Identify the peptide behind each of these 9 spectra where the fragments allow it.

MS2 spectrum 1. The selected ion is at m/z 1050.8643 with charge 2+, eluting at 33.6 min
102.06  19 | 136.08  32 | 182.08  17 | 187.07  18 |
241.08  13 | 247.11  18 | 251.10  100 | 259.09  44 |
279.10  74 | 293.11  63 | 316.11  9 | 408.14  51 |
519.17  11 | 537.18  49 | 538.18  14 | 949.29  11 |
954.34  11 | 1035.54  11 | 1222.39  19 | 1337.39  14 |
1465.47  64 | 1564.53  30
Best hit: DYEEVGADSADGEDEGEEY, carrying a sodium ion in place of a proton (+21.982 Da) at an undetermined site (tentative)
Annotation:
102.06,E immonium
136.08,Y immonium
182.08,y1
187.07,AD internal
241.08,EE-H2O internal
251.10,a2
259.09,EE internal
279.10,b2
293.11,y2-H2O
408.14,b3
519.17,y4
537.18,b4
949.29,y8
1222.39,y11
1465.47,y14
1564.53,y15

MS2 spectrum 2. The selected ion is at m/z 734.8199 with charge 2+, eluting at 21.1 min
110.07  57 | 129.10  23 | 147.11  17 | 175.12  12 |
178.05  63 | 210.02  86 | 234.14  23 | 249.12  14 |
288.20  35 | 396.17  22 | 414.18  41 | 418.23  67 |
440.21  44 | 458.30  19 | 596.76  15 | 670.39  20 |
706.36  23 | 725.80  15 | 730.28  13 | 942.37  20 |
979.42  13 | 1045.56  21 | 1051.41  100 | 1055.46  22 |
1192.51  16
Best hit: EFHLNESGDPSSK with a sodium ion in place of a proton (+21.982 Da); the site is not settled (good)
Annotation:
110.07,H immonium
129.10,y1-H2O
147.11,y1
234.14,y2
249.12,a2
396.17,b3-H2O
414.18,b3
418.23,y4
596.76,y11 2+
942.37,y9
1051.41,b9
1055.46,y10
1192.51,y11

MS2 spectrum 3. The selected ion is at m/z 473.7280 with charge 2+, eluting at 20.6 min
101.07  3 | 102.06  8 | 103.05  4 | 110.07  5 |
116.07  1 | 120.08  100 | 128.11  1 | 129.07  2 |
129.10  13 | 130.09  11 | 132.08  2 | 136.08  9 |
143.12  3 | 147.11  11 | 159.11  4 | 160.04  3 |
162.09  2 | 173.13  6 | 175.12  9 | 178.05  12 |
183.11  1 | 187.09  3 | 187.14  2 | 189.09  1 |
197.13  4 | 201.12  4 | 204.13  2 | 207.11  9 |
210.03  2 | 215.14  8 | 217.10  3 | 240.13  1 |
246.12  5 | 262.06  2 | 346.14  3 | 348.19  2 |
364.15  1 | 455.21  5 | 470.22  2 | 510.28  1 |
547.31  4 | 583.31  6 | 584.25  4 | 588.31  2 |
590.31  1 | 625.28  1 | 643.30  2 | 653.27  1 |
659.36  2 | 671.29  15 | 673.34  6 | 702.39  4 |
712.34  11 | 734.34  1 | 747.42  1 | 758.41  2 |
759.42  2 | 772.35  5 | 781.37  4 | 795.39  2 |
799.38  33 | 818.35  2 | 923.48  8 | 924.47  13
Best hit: FSELTAEK and a sodium ion in place of a proton (+21.982 Da), position not fixed by the fragments (good)
Annotation:
102.06,E immonium
120.08,F immonium
129.10,y1-H2O
130.09,y1-NH3
147.11,y1
187.14,LT-CO internal
197.13,LT-H2O internal
207.11,a2
215.14,LT internal
217.10,b2-H2O
346.14,b3-H2O
364.15,b3
470.22,y4
583.31,y5
712.34,y6
781.37,y7-H2O
799.38,y7

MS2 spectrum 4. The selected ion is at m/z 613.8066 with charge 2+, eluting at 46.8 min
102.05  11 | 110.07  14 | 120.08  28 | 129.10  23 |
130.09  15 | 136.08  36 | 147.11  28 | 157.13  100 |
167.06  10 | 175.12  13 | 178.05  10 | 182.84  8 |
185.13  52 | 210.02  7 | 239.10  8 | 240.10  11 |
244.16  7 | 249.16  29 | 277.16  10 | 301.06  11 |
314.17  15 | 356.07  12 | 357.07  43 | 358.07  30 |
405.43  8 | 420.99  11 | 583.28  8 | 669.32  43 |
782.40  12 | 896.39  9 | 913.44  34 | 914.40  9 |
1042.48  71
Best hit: AIEMLGGELGSK plus a sodium ion in place of a proton (+21.982 Da), site not determined (tentative)
Annotation:
102.05,E immonium
129.10,y1-H2O
130.09,y1-NH3
147.11,y1
157.13,a2
185.13,b2
314.17,b3
669.32,y7
782.40,y8
913.44,y9
1042.48,y10

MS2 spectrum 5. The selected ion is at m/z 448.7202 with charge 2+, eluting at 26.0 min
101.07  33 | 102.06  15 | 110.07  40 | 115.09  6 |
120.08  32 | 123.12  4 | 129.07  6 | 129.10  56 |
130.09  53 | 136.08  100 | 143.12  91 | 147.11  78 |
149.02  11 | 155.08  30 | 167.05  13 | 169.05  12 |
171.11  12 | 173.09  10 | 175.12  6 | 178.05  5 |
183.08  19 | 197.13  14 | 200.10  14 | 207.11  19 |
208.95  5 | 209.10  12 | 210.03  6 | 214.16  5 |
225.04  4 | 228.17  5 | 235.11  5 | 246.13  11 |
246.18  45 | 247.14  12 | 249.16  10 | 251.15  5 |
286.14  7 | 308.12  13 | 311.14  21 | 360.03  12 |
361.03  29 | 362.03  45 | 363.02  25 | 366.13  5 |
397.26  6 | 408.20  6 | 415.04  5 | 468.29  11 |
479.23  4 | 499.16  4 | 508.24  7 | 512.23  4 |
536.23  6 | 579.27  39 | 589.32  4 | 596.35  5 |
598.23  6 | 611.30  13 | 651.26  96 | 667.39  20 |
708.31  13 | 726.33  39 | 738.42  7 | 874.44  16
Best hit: GLDVEDVK + a sodium ion in place of a proton (+21.982 Da) (site open) (good)
Annotation:
129.10,y1-H2O
130.09,y1-NH3
143.12,a2
147.11,y1
171.11,b2
228.17,y2-H2O
246.18,y2
286.14,b3
366.13,DVE(na) internal
508.24,a5
512.23,y4
536.23,b5
611.30,y5
651.26,b6
708.31,y6-H2O
726.33,y6

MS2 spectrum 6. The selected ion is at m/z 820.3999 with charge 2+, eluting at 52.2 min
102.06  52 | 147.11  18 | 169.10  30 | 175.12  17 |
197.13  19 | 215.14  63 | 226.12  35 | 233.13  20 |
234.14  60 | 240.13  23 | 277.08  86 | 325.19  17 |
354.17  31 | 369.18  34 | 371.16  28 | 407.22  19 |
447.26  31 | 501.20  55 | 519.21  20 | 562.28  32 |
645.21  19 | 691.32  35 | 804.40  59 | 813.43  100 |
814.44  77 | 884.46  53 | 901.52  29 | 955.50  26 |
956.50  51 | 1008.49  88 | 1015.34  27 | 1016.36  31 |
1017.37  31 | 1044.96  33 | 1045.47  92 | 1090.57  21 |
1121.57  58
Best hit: ELEM(ox)IGFIEN(deam)NVSK (good)
Monoisotopic mass: 1638.7811 Da | Mass error: +2.5 ppm | Backbone bonds with an ion: 8 of 13
Annotation:
102.06,a1
147.11,y1
215.14,a2
234.14,y2
354.17,b3-H2O
447.26,y4
501.20,b4-H2O
519.21,b4
562.28,y5
691.32,y6
804.40,y7
1008.49,y9
1121.57,y10

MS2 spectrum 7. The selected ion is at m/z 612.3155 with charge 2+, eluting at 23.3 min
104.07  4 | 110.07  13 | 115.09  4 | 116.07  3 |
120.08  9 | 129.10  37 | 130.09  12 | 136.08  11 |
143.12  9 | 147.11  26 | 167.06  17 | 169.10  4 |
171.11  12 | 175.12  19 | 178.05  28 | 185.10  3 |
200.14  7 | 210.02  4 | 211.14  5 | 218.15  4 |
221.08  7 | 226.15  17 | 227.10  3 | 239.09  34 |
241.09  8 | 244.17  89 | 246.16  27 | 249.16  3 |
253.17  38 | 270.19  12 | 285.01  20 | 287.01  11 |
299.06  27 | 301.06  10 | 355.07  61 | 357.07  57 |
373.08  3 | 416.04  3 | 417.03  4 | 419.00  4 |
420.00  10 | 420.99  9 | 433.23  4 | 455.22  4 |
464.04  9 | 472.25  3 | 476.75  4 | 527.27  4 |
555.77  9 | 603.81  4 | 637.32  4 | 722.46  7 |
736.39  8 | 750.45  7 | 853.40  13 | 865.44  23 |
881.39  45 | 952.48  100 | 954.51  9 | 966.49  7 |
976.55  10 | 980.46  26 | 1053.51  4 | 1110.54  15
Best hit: unknown

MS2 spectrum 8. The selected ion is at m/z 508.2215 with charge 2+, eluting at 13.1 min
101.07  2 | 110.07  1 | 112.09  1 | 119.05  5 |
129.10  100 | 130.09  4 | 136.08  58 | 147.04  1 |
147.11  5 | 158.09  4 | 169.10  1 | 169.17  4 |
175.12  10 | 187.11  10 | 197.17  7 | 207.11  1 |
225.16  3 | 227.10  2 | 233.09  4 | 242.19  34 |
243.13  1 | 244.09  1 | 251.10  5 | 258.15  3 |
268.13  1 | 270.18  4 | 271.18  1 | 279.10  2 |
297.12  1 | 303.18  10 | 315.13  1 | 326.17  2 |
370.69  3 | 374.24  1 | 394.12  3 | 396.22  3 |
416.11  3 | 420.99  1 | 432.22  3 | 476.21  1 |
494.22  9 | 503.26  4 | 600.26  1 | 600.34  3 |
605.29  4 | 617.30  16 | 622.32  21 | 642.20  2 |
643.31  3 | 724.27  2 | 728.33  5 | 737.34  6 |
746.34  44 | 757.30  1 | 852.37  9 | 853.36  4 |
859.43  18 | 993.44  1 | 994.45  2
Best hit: YDDPEVQK with a sodium ion in place of a proton (+21.982 Da); the site is not settled (good)
Annotation:
101.07,Q immonium
129.10,y1-H2O
130.09,y1-NH3
136.08,Y immonium
147.11,y1
251.10,a2
258.15,y2-NH3
279.10,b2
374.24,y3
394.12,b3
476.21,PE(na)VQ internal
605.29,y5-NH3
622.32,y5
642.20,b5
737.34,y6
852.37,y7

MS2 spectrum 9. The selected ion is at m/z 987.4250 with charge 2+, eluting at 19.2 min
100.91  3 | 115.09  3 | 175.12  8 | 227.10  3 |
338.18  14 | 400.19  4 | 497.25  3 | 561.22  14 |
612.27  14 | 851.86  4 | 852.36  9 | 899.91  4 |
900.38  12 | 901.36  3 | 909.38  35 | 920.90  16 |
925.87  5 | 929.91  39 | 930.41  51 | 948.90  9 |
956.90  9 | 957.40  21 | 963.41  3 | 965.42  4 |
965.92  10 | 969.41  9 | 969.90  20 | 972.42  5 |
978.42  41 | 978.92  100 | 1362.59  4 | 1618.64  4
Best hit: DGARPDVTESESGSPEYR and a sodium ion in place of a proton (+21.982 Da), position not fixed by the fragments (tentative)
Annotation:
175.12,y1
227.10,PE internal
338.18,y2
400.19,b4
497.25,b5
612.27,b6
900.38,b17 2+
920.90,y17-H2O 2+
929.91,y17 2+
930.41,y17 2+ isotope
963.41,b9
978.42,precursor-H2O 2+
978.92,precursor-NH3 2+
1362.59,y12
1618.64,b16-H2O

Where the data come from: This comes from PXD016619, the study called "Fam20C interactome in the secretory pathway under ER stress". The sample analysed here came from Homo sapiens. The study asks how the secretory pathway kinase Fam20C acts during ER stress. HepG2 cells expressing FLAG-tagged Fam20C were treated with DMSO or thapsigargin, and Fam20C-interacting proteins were immunoprecipitated and identified by LC-MS/MS. PDI immunoprecipitates were also analysed to map phosphorylation sites. Anti-FLAG immunoprecipitation from HepG2 lysates, SDS-PAGE, in-gel trypsin digestion; nano-LC on C18 column, Q Exactive, data-dependent top-20 HCD, positive mode. The sample: strain: HepG2; material: cells; genotype: FLAG-tagged Fam20C overexpression; extract: anti-FLAG immunoprecipitation, in-gel digest. Cleavage enzyme: trypsin. Which instrument and fragmentation? Q Exactive and HCD.